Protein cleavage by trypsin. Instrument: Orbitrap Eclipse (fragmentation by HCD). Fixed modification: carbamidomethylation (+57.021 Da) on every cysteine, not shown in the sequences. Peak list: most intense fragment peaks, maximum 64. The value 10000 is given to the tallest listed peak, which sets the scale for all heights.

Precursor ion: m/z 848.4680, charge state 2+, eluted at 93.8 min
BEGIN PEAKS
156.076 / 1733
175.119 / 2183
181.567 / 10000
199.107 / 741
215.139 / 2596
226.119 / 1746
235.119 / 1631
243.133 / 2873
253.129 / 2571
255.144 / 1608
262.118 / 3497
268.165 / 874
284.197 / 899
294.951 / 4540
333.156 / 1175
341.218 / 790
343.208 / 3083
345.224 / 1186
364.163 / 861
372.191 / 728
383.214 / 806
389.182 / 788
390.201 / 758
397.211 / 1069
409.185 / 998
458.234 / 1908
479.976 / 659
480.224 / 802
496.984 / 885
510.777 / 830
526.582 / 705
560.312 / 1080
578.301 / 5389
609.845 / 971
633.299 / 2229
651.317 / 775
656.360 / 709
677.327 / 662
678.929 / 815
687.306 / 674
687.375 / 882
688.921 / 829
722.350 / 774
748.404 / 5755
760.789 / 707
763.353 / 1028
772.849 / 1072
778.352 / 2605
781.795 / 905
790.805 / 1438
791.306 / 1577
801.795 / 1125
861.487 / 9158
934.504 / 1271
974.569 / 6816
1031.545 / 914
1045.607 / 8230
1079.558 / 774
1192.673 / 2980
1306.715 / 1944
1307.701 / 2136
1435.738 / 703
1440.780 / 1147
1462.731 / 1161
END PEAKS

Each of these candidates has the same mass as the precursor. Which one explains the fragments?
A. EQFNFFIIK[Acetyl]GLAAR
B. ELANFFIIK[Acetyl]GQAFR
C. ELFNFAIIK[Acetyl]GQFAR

ELFNFAIIK[Acetyl]GQFAR, option C. The number of matched b and y ions is 1 for A, 7 for B and 12 for C.

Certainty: 99%
Annotation: y7 at 861.487, y9 at 1045.607, y8 at 974.569, y6 at 748.404, y5 at 578.301, int. FN at 262.118, y10 at 1192.673, b2 at 243.133, a2 at 215.139, b5-H2O at 633.299, y1 at 175.119, y11 at 1306.715, int. NFA at 333.156, int. FNF at 409.185, int. IK[Acetyl] at 284.197, int. FNFA at 480.224, int. IK[Acetyl]G at 341.218, b5 at 651.317, b6 at 722.350, b3 at 390.201, b3-H2O at 372.191